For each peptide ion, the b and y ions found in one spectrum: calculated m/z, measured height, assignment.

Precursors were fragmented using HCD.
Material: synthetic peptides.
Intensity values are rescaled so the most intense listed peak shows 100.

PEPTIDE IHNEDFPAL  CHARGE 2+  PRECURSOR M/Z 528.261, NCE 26
132.102(19) <y1>
203.139(3) <y2>
251.150(4) <b2>
300.192(37) <y3>
365.193(2) <b3>
378.669(6) <b6 2+>
427.196(18) <b7 2+>
447.260(2) <y4>
494.236(2) <b4>
609.263(12) <b5>
756.331(100) <b6>
924.421(24) <b8>

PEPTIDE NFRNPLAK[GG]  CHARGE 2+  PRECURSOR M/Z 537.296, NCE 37
261.156(89) <y1>
262.119(4) <b2>
266.635(4) <b4 2+>
315.161(8) <b5 2+>
332.193(55) <y2>
418.220(26) <b3>
480.275(40) <y7 2+>
532.263(75) <b4>
542.330(10) <y4>
629.315(9) <b5>
742.399(81) <b6>
812.474(15) <y6>
813.437(100) <b7>
959.542(11) <y7>

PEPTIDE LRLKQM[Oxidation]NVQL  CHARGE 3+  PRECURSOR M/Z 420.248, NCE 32
132.102(100) <y1>
270.192(34) <b2>
320.219(5) <b5 2+>
383.277(19) <b3>
393.736(26) <b6 2+>
450.758(74) <b7 2+>
500.292(50) <b8 2+>
511.371(22) <b4>
564.321(5) <b9 2+>
639.430(18) <b5>
786.465(12) <b6>
900.508(9) <b7>

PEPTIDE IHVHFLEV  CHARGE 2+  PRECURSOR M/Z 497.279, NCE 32
118.086(40) <y1>
244.142(8) <b4 2+>
247.129(14) <y2>
251.150(42) <b2>
317.677(66) <b5 2+>
350.219(33) <b3>
374.219(28) <b6 2+>
438.740(36) <b7 2+>
440.737(10) <y7 2+>
487.278(89) <b4>
634.346(100) <b5>
644.340(11) <y5>
743.409(7) <y6>
747.430(30) <b6>
876.473(20) <b7>
880.468(7) <y7>